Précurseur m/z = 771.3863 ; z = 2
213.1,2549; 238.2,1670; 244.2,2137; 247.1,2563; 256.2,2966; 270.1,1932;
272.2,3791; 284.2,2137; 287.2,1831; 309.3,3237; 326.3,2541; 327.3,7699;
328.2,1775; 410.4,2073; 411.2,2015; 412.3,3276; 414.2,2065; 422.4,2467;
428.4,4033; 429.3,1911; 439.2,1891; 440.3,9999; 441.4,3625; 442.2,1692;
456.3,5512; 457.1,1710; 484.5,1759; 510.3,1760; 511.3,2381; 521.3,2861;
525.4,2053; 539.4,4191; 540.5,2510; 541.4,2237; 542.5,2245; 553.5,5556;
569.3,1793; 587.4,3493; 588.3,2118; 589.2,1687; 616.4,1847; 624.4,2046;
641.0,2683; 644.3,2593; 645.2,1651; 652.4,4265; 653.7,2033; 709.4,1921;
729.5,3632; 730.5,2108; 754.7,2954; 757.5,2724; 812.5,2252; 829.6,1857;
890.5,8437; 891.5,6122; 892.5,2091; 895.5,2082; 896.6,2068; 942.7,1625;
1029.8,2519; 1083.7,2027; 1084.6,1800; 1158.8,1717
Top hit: no reliable match

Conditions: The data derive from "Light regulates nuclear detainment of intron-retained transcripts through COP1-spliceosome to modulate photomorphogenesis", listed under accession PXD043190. The sample originates from Arabidopsis thaliana. The sample: genotype: DCS4 overexpression (Flag tag); treatment: immunoprecipitation bait DCS4 (Flag tag). Peptides were generated by digestion with trypsin. Peptides were fragmented with HCD and the spectra were recorded on Orbitrap Fusion. Fragment tolerance: 0.5 m/z.